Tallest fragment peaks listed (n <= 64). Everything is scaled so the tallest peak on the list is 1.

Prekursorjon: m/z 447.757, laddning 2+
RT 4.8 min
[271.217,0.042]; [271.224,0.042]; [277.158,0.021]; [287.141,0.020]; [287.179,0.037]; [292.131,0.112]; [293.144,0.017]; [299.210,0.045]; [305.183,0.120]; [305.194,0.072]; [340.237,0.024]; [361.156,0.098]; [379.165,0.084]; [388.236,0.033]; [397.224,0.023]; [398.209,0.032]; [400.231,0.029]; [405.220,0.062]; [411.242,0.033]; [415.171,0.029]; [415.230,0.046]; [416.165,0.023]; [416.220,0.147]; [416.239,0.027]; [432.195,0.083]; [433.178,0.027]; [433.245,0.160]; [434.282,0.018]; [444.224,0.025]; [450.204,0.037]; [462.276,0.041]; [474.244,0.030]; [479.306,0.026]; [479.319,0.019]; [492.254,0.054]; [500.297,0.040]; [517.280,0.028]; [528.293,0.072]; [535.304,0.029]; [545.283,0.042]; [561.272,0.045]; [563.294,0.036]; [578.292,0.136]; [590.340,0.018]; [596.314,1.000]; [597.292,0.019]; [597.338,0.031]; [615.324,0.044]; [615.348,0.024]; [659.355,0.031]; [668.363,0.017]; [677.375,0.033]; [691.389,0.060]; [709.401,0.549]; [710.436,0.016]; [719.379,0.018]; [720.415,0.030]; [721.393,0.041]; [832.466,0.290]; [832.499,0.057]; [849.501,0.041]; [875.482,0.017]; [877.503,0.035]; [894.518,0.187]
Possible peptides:
1) (cam)-KIYQSAK	tentative, 45%
2) K(cam)IYQSAK	tentative, 45%
The peaks do not settle the modification site.
From protein: 2S seed storage protein 3 (AT2S3, P15459) | Location: 131-137 | Organism: Arabidopsis thaliana | Neutral mass: 893.499 Da
What each peak is for the first candidate: 305.183 -> y3 | 433.245 -> y4 | 596.314 -> y5 | 709.401 -> y6 | 299.210 -> b2 | 462.276 -> b3 | 590.340 -> b4 | 677.375 -> b5 | 287.179 -> y3-H2O | 415.230 -> y4-H2O | 416.220 -> y4-NH3 | 578.292 -> y5-H2O | 691.389 -> y6-H2O | 659.355 -> b5-H2O | 271.217 -> a2 | 434.282 -> a3 | 894.518 -> parent | 277.158 -> internal IY | 287.141 -> internal QSA | 292.131 -> internal YQ | 361.156 -> internal YQS-H2O | 379.165 -> internal YQS | 405.220 -> internal IYQ | 450.204 -> internal YQSA | 492.254 -> internal IYQS

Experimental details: The biological material was derived from Arabidopsis thaliana. The sample: material: seedlings; time: 10 days; extract: anti-GFP immunoprecipitation. The enzyme used for digestion was trypsin. Acquisition: CID on timsTOF Pro.